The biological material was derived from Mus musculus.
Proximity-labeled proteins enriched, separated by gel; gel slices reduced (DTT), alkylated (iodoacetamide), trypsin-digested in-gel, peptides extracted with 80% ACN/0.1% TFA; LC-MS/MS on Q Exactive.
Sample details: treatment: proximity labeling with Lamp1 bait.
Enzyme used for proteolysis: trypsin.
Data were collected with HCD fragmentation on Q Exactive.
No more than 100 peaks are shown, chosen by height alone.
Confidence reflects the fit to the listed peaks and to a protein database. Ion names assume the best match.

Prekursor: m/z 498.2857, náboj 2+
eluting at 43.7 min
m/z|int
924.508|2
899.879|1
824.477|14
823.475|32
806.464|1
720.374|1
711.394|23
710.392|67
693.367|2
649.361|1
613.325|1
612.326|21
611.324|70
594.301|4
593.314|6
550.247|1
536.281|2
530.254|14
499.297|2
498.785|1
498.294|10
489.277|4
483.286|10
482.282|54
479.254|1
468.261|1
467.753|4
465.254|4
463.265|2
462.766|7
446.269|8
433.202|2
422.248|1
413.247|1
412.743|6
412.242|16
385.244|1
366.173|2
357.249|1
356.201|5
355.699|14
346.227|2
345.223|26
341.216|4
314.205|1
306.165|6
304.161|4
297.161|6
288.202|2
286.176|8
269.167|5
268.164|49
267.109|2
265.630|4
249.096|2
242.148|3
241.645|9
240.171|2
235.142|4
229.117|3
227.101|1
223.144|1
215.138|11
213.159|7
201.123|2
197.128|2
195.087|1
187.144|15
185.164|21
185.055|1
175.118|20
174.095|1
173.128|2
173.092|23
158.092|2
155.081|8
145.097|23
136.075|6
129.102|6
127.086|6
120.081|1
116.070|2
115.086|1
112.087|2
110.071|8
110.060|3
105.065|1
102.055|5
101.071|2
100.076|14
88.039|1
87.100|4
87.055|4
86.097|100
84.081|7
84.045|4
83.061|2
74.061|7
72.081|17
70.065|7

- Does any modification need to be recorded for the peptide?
  No, none to report.

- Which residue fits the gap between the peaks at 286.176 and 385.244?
  A residue mass of 99.068, that of valine (V), matches the observed gap of 99.068.

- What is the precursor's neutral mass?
  994.557 Da; that is (m/z − 1.00728) times 2.

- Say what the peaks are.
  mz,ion
175.118,y1
288.202,y2
345.223,y3
482.282,y4
241.645,y4++
611.324,y5
306.165,y5++
710.392,y6
355.699,y6++
823.475,y7
412.242,y7++
462.766,y8++
173.092,b2
286.176,b3
385.244,b4
158.092,y1-NH3
465.254,y4-NH3
593.314,y5-H2O
594.301,y5-NH3
297.161,y5-H2O++
693.367,y6-NH3
155.081,b2-H2O
268.164,b3-H2O
145.097,a2
357.249,a4
489.277,precursor-H2O++
185.164,int(LV-CO)
187.144,int(TL-CO)
195.087,int(HG)
197.128,int(TL-H2O)
201.123,int(VE-CO)
213.159,int(LV)
215.138,int(TL)
229.117,int(VE)
249.096,int(EH-H2O)
267.109,int(EH)
314.205,int(TLV)
366.173,int(VEH)
72.081,imm. V
74.061,imm. T
84.045,imm. E-H2O
86.097,imm. L/I
102.055,imm. E
110.071,imm. H
112.087,imm. R-NH3
87.100,imm. L/I M+1
174.095,b2 M+1
242.148,y4++ M+1
269.167,b3-H2O M+1
346.227,y3 M+1
356.201,y6++ M+1
412.743,y7++ M+1
413.247,y7++ M+2
463.265,y8++ M+1
483.286,y4 M+1
612.326,y5 M+1
613.325,y5 M+2
711.394,y6 M+1
824.477,y7 M+1

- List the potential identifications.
  * ATLVEHGIR, 99%

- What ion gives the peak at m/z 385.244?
  m/z 385.244 represents b4, namely the first 4 residues (ATLV), charge 1+.

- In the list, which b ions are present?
  b2, b3 and b4.